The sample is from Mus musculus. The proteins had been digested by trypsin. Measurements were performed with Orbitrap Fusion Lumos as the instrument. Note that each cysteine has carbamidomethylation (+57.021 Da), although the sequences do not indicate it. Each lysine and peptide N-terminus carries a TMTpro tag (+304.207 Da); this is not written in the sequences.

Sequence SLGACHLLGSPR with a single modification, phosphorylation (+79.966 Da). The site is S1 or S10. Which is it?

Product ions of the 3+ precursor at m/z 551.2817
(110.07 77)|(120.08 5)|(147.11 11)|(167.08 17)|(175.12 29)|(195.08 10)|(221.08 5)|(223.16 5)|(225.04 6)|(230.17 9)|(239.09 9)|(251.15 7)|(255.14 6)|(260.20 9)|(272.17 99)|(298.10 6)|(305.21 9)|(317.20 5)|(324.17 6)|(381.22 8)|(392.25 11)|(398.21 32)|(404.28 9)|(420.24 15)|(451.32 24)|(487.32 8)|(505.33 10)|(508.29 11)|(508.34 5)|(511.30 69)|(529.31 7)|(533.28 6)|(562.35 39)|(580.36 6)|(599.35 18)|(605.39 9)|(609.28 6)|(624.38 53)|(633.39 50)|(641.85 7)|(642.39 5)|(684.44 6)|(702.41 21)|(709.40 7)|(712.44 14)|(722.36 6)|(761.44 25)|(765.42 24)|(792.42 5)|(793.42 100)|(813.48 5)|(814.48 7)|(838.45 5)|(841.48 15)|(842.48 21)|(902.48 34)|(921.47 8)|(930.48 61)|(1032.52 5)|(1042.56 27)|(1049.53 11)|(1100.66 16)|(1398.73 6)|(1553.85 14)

The peptide is SLGACHLLGS[Phospho]PR; the site is S10. Take b4 at 633.39, b5 at 793.42 and b6 at 930.48: this evidence fits S10 and not S1.

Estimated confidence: 99%
Peak identities:
- 793.42: b5
- 272.17: y2
- 110.07: H immonium
- 511.30: y5-H3PO4
- 930.48: b6
- 624.38: y6-H3PO4
- 633.39: b4
- 562.35: b3
- 902.48: a6
- 398.21: y4-H3PO4
- 175.12: y1
- 761.44: y7-H3PO4
- 765.42: a5
- 1049.53: y10-H3PO4
- 392.25: b1
- 505.33: b2
- 605.39: a4
- 305.21: intact tag
- 921.47: y8-H3PO4
- 487.32: b2-H2O
- 381.22: y7-H3PO4^2
- 251.15: internal HL
- 641.85: b10-H3PO4^2
- 255.14: y2-NH3
- 722.36: y6
- 609.28: y5
- 298.10: internal CH
- 223.16: internal HL-CO